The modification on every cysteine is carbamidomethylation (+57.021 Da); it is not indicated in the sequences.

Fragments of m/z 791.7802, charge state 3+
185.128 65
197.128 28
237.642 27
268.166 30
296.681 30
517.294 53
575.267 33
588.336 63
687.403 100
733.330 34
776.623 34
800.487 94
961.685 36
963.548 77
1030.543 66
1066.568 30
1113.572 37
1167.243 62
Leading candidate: ALLPGFAMAGTPVALYLVAGELAK - probable, 90%
Modifications: none; Theoretical neutral mass: 2372.3178 Da; Precursor mass error: +0.4 ppm; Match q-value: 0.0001; Species: Chaetomium thermophilum; Neutral mass: 2372.319 Da; Residues the ladder does not order: A1-L2, L3-T11, P12-L15, G20-K24
Peak labels: 517.29 y5, 588.34 y6, 687.40 y7, 800.49 y8, 963.55 y9, 185.13 b2, 1030.54 b11, 197.13 int PV, 268.17 int LPG, 575.27 int PGFAMA

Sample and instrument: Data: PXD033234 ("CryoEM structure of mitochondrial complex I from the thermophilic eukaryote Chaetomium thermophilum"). Origin (species): Thermochaetoides thermophila. The sample: material: purified mitochondrial complex I. Digested with trypsin. The instrument was Orbitrap Fusion Lumos, and the fragmentation method was HCD.